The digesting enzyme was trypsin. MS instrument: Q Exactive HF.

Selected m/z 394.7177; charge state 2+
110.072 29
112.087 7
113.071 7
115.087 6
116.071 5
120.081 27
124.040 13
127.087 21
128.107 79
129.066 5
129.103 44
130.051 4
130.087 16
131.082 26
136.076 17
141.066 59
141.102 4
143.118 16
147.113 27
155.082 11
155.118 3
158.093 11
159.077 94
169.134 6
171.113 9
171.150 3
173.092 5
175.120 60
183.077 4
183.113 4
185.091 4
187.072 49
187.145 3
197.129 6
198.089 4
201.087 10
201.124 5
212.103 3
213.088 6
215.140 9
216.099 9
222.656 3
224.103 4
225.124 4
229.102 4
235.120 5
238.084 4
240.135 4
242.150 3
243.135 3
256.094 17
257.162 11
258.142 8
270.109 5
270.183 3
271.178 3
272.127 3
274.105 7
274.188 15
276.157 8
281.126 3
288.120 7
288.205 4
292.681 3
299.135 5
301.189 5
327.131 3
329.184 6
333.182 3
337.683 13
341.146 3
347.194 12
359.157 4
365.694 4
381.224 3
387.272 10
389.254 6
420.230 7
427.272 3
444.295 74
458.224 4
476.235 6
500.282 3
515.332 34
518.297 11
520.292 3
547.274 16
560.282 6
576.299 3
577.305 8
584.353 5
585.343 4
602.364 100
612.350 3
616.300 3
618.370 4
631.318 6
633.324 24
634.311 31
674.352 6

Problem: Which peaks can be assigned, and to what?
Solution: 112.087 -> imm. R-17 | 158.093 -> y1-17 | 159.077 -> a2 | 175.120 -> y1 | 187.072 -> b2 | 198.089 -> int(SAG-18) | 216.099 -> int(SAG) | 242.150 -> int(AGL) | 256.094 -> b3-18 | 257.162 -> y2-17 | 270.109 -> int(ESA-18) | 270.183 -> int(GLV) | 274.105 -> b3 | 274.188 -> y2 | 288.120 -> int(ESA) | 292.681 -> y6-18^2 | 327.131 -> b4-18 | 329.184 -> int(SAGL) | 387.272 -> y3 | 427.272 -> y4-17 | 444.295 -> y4 | 515.332 -> y5 | 584.353 -> y6-18 | 585.343 -> y6-17 | 602.364 -> y6

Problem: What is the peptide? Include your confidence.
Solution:
  GESAGLVR	99%

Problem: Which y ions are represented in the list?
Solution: y1, y2, y3, y4, y5 and y6.